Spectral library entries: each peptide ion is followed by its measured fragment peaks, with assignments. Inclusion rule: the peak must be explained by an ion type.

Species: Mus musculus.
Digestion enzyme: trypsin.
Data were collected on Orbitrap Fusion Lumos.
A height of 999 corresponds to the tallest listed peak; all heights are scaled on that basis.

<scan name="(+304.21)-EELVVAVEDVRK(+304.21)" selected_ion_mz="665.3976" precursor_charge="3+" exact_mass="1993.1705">
<masses>305.214 406.262 434.257 451.319 563.298 590.393 676.383 706.488 775.450 780.964 804.489 821.516 874.517 945.556 950.555 1044.627 1049.625 1103.639 1120.660 1219.729 1288.693 1318.797 1431.873 1560.918</masses>
<heights>227 50 162 349 161 72 267 999 413 73 45 114 247 188 88 75 84 43 261 314 253 188 44 50</heights>
<label>"whole tag" "a1+" "b1+" "y1+" "b2+" "y2-NH3+" "b3+" "y3+" "b4+" "y11++" "y4-NH3+" "y4+" "b5+" "b6+" "y5+" "b7+" "y6+" "y7-NH3+" "y7+" "y8+" "b9+" "y9+" "y10+" "y11+"</label>
</scan>
Reliability: 0.99

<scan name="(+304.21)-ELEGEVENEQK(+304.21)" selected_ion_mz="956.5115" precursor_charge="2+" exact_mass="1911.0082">
<masses>305.214 406.261 434.256 451.319 547.341 579.377 676.384 708.415 733.408 822.459 834.452 862.446 951.507 961.509 1050.574 1090.556 1204.594 1236.638 1333.650 1461.706 1478.758</masses>
<heights>607 178 999 720 314 320 701 320 234 375 197 835 449 482 316 469 188 443 330 363 237</heights>
<label>"whole tag" "a1+" "b1+" "y1+" "b2+" "y2+" "b3+" "y3+" "b4+" "y4+" "a5+" "b5+" "y5+" "b6+" "y6+" "b7+" "b8+" "y8+" "b9+" "b10+" "y10+"</label>
</scan>
Reliability: 0.99